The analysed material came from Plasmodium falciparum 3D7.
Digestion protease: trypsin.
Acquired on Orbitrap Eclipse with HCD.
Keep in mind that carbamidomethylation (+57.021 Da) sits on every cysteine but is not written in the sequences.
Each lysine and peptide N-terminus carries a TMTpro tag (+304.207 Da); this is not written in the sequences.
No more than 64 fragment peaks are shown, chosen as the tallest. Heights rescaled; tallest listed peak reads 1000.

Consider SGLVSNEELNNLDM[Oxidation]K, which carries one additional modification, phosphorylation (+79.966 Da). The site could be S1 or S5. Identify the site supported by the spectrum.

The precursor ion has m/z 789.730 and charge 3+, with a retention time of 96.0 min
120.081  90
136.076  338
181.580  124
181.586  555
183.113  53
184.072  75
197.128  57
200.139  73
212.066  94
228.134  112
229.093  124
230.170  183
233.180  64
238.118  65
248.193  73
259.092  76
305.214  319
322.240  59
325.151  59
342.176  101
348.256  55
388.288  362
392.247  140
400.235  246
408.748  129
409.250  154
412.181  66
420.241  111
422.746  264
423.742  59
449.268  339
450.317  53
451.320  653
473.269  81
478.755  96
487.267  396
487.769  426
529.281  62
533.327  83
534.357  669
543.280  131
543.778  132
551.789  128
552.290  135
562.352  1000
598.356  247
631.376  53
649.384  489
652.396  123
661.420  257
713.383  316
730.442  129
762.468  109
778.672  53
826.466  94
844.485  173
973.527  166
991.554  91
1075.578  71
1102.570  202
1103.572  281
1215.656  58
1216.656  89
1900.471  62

b2+ at 449.268, b3+ at 562.352 and b4+ at 661.420: consistent with S5, not with S1. The modification is assigned to S5: SGLVS[Phospho]NEELNNLDM[Oxidation]K.

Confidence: almost certain
Annotated peaks: 451.320 (y1+), 598.356 (y2+), 713.383 (y3+), 826.466 (y4+), 392.247 (b1+), 449.268 (b2+), 562.352 (b3+), 661.420 (b4+), 649.384 (y3-CH4SO+), 762.468 (y4-CH4SO+), 730.442 (b5-H3PO4+), 844.485 (b6-H3PO4+), 973.527 (b7-H3PO4+), 1102.570 (b8-H3PO4+), 1215.656 (b9-H3PO4+), 534.357 (a3+), 342.176 (int. LNN), 305.214 (cleaved tag)